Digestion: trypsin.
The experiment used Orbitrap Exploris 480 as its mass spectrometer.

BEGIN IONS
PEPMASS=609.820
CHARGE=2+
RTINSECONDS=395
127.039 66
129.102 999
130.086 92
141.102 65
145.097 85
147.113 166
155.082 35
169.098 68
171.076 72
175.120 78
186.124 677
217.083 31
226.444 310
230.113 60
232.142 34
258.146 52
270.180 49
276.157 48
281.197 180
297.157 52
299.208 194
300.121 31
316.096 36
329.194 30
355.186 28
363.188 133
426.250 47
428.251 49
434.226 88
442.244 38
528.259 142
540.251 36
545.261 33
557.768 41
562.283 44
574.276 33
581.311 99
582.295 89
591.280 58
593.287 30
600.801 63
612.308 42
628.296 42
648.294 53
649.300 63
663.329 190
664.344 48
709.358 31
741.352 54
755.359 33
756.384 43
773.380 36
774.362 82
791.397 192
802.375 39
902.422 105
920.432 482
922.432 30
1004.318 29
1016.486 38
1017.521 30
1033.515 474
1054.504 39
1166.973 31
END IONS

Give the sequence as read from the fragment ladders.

The 2+ precursor at m/z 609.820 corresponds to a neutral mass of 1217.625 Da.

y ladder (C-terminus first), start = water + proton (19.018):
y1 147.113: +128.095 = K
y2 276.157: +129.044 = E
y3 363.188: +87.031 = S
y4 434.226: +71.038 = A
y5 562.283: +128.057 = Q
y6 663.329: +101.046 = T
y7 791.397: +128.068 = Q
y8 920.432: +129.035 = E
y9 1033.515: +113.083 = L/I
Remaining mass between the last y ion and MH+: 185.12 = tentatively G + K, order unknown

Beginning at a proton (1.007), read the b ions from the N-terminus:
b2 186.124: +185.117 = tentatively G + K, order unknown
b3 299.208: +113.084 = L/I
b4 428.251: +129.043 = E

Sequence with mass gaps: <185.117>LEQTQASEK. L is written for L/I.

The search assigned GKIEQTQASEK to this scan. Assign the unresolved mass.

185.117 Da is GK, whose residues add up to 185.116.
Total: 1217.625 Da calculated, 1217.625 Da from the precursor.

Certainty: 0.99
Fragment ions: 147.113 -> y1+, 276.157 -> y2+, 363.188 -> y3+, 434.226 -> y4+, 562.283 -> y5+, 663.329 -> y6+, 791.397 -> y7+, 920.432 -> y8+, 1033.515 -> y9+, 581.311 -> y10++, 186.124 -> b2+, 299.208 -> b3+, 428.251 -> b4+, 129.102 -> y1-H2O+, 130.086 -> y1-NH3+, 258.146 -> y2-H2O+, 545.261 -> y5-NH3+, 773.380 -> y7-H2O+, 774.362 -> y7-NH3+, 902.422 -> y8-H2O+, 1016.486 -> y9-NH3+, 169.098 -> b2-NH3+, 281.197 -> b3-H2O+, 528.259 -> b10-NH3++, 217.083 -> internal SE, 230.113 -> internal QT